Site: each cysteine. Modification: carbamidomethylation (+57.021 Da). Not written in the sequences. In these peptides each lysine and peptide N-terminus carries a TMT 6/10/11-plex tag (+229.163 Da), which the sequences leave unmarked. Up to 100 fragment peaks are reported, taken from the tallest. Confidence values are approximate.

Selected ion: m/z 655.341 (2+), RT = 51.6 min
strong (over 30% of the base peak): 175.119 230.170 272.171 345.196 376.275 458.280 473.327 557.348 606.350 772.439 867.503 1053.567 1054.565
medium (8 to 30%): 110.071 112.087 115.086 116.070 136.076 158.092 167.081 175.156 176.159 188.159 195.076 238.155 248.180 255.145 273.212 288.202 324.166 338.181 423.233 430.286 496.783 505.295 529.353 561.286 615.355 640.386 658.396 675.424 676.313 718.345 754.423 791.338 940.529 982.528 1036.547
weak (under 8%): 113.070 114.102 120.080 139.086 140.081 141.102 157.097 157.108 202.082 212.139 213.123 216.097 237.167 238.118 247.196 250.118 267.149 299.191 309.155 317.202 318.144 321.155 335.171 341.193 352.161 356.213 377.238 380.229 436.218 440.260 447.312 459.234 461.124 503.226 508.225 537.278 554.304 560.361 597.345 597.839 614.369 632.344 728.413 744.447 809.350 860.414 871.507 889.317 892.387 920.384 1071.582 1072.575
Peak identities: imm R-NH3 112.087, y1-H2O 157.108, y1-NH3 158.092, y1 175.119, internal TN 216.097, tag ion 230.170, y2-NH3 255.145, y2 272.171, a1 317.202, y3-H3PO4 341.193, b1 345.196, a2 430.286, y4-H3PO4 440.260, b2 458.280, a3 529.353, y5-H3PO4 554.304, b3 557.348, p-H3PO4++ 606.350, b4-H2O 640.386, b4 658.396, a5 744.447, b5-H2O 754.423, b5 772.439, y8-H3PO4 867.503, b6 871.507, b7-H3PO4 940.529
Interpretation: DIVTNVS[Phospho]PR
Confidence: 0.99
PTMs: phosphorylation on S7
Formula: C50[13C]4H94N14[15N]O20P
Matched intensity: 52%
Bonds covered: 8 of 8
Observed mass: 1308.667 Da
Order taken from the database: none

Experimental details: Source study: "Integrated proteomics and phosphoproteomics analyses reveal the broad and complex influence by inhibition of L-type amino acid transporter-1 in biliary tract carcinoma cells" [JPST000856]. The material is from Homo sapiens. The sample: strain: KKU-100; material: biliary tract cancer cells; extract: IMAC phosphopeptide enrichment. Digestion enzyme: trypsin. Analysis was carried out on Q Exactive.